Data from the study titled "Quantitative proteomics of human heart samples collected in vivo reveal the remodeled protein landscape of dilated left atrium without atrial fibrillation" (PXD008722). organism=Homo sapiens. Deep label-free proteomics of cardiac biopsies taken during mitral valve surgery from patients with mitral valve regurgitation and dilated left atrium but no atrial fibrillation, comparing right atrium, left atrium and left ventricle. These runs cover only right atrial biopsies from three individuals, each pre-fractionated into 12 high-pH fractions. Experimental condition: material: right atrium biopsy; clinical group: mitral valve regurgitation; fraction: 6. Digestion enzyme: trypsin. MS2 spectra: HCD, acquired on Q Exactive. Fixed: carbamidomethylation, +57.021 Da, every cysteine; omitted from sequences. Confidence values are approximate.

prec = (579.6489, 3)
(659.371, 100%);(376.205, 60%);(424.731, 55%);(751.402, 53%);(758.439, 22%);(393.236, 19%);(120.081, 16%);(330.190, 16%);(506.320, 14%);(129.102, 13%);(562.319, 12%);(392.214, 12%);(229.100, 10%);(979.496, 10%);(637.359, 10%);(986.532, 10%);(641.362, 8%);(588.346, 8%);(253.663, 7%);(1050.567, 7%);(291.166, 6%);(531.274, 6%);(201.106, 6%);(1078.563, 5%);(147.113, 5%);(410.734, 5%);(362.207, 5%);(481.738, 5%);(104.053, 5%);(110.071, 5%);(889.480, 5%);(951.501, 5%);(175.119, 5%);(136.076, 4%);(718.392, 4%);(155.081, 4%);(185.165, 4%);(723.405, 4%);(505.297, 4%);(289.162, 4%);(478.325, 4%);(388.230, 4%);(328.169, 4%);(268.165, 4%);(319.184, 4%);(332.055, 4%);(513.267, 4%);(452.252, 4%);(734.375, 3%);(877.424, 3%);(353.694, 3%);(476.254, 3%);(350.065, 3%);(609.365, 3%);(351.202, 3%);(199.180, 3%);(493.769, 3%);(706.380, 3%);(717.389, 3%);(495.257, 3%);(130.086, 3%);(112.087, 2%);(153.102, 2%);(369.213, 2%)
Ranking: {"RVHLMNPMVPGLTGSK": "99%"}
Molecular formula: C75H129N23O20S2
Share of listed intensity explained: 87%
Bond coverage: 12 of 15
Source protein: Tyrosine--tRNA ligase, cytoplasmic (YARS1, P54577)
Position in protein: 207-222
Organism: Homo sapiens
Assignments:
104.053,imm. M
110.071,imm. H
112.087,imm. R-NH3
120.081,b2-NH3++
129.102,y1-H2O+
130.086,y1-NH3+
147.113,y1+
155.081,int PG
201.106,int PM-CO
229.100,int PM
253.663,b4++
268.165,int PGL
291.166,y3+
319.184,b5++
328.169,int PMV
330.190,y7++
369.213,int PGLT
376.205,b6++
392.214,y4+
393.236,b3+
424.731,b7++
478.325,a4+
481.738,b8-NH3++
493.769,y10++
505.297,y5+
506.320,b4+
513.267,int PGLTGS
531.274,b9-NH3++
562.319,y6+
609.365,a5+
637.359,b5+
641.362,y7-H2O+
659.371,y7+
723.405,a6+
734.375,b6-NH3+
751.402,b6+
758.439,y8+
889.480,y9+
951.501,a8+
979.496,b8+
986.532,y10+
1050.567,a9+
1078.563,b9+